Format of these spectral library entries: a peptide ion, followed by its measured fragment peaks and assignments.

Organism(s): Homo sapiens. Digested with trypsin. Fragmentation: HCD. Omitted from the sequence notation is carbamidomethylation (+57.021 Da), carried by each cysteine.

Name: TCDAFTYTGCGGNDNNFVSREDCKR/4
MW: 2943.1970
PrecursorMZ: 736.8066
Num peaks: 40
218.060 81 int(GC)
226.119 111
227.103 99
228.134 96
237.124 120
262.086 146 b_2
347.101 131 int(CDA)
377.113 152 b_3
448.148 124 b_4
463.244 245 y_3
500.258 86
595.213 81 b_5
621.301 115
655.818 82 y_10^2
678.254 172 b_6-H2O
696.260 144 b_6
712.840 436 y_11^2
742.825 154
763.376 101
770.356 173 y_12^2
806.418 113
824.357 181
827.372 186 y_13^2
855.886 309 y_14^2
875.880 184 y_15-NH3^2
884.396 999 y_15^2
897.901 82
921.441 111
933.417 78 y_7-NH3
941.432 168
941.954 92
955.895 115 y_16-NH3^2
964.409 350 y_16^2
984.408 149 y_17-NH3^2
992.922 655 y_17^2
1008.474 146
1034.937 89 y_18-NH3^2
1043.449 275 y_18^2
1296.551 81
1484.646 81
P(correct): 99%